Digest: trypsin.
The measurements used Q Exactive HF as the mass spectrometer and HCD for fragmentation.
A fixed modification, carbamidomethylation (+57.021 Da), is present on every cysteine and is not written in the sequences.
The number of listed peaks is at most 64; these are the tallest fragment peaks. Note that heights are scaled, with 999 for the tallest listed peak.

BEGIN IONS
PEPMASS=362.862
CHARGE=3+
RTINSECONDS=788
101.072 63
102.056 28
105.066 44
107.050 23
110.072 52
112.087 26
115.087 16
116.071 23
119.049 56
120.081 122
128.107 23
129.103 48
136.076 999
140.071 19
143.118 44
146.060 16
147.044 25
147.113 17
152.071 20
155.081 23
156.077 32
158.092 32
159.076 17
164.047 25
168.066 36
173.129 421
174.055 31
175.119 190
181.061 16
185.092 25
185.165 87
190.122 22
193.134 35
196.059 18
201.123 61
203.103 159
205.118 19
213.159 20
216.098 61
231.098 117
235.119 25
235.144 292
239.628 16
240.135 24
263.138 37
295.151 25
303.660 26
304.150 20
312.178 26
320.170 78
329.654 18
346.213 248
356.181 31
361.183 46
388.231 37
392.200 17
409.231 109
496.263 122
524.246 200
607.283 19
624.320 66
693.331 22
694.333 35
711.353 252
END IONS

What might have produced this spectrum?
1. YVISQSPHR - 99%

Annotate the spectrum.
101.072 -> immonium Q | 110.072 -> immonium H | 112.087 -> immonium R-NH3 | 136.076 -> immonium Y | 158.092 -> y1-NH3 | 173.129 -> IS-CO internal | 175.119 -> y1 | 185.092 -> SP internal | 185.165 -> VI-CO internal | 201.123 -> IS internal | 205.118 -> y3^2+ | 213.159 -> VI internal | 216.098 -> SQ internal | 235.119 -> PH internal | 235.144 -> a2 | 239.628 -> y4-H2O^2+ | 263.138 -> b2 | 295.151 -> y2-NH3 | 303.660 -> y5-H2O^2+ | 304.150 -> y5-NH3^2+ | 312.178 -> y2 | 356.181 -> y6^2+ | 392.200 -> y3-NH3 | 409.231 -> y3 | 496.263 -> y4 | 624.320 -> y5 | 694.333 -> y6-NH3 | 711.353 -> y6

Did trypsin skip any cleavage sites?
No, none.